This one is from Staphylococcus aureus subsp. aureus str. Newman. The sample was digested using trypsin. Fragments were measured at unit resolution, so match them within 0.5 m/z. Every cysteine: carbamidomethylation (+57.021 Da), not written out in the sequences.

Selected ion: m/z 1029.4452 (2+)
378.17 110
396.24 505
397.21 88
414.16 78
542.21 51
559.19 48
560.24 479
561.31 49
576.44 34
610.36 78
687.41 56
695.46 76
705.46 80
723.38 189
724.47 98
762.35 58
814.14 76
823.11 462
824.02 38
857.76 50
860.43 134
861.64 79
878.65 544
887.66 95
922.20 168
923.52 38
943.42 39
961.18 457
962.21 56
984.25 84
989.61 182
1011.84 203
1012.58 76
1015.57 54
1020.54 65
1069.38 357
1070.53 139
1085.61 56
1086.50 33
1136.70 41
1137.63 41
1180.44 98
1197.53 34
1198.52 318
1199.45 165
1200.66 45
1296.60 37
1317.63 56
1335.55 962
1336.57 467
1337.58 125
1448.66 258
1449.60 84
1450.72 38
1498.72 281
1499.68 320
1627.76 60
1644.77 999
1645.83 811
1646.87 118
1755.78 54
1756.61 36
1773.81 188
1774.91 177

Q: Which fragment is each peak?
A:
* 560.24 = y4
* 762.35 = y6 +SD
* 922.20 = y7 +C
* 1069.38 = y8 +F
* 1198.52 = y9 +E
* 1335.55 = y10 +H
* 1448.66 = y11 +I
* 1644.77 = y13 +PV
* 823.11 = y13^2
* 1773.81 = y14 +E
* 887.66 = y14^2
* 961.18 = y15^2 +F
* 414.16 = b3 +HFE
* 610.36 = b5 +PV
* 723.38 = b6 +I
* 860.43 = b7 +H
* 989.61 = b8 +E
* 1136.70 = b9 +F
* 1296.60 = b10 +C
* 1498.72 = b12 +SD
* 542.21 = y4-H2O
* 1180.44 = y9-H2O
* 1317.63 = y10-H2O
* 1627.76 = y13-NH3
* 1755.78 = y14-H2O
* 878.65 = y14-H2O^2
* 396.24 = b3-H2O
* 705.46 = b6-H2O
* 695.46 = a6
* 1020.54 = precursor-H2O^2
* 397.21 = b3-H2O iso1
* 561.31 = y4 iso1
* 724.47 = b6 iso1
* 1070.53 = y8 iso1
* 1199.45 = y9 iso1
* 1336.57 = y10 iso1
* 1449.60 = y11 iso1
* 1499.68 = b12 iso1
* 1645.83 = y13 iso1
* 1756.61 = y14-H2O iso1
* 1774.91 = y14 iso1

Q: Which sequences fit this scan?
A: HFEPVIHEFCSDCQSR(+10.01)
Certainty: very strong, 99%
Runners-up: nothing close

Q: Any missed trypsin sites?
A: No missed sites.

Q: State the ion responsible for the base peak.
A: m/z: 1644.77 | Ion: y13 | Description: the last 13 residues (PVIHEFCSDCQSR), charge 1+

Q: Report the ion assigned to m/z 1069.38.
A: The peak at m/z 1069.38 is assigned to y8, which represents the last 8 residues (FCSDCQSR), charge 1+.

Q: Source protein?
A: Histidine--tRNA ligase (hisS, A6QHH3), residues 182 to 197.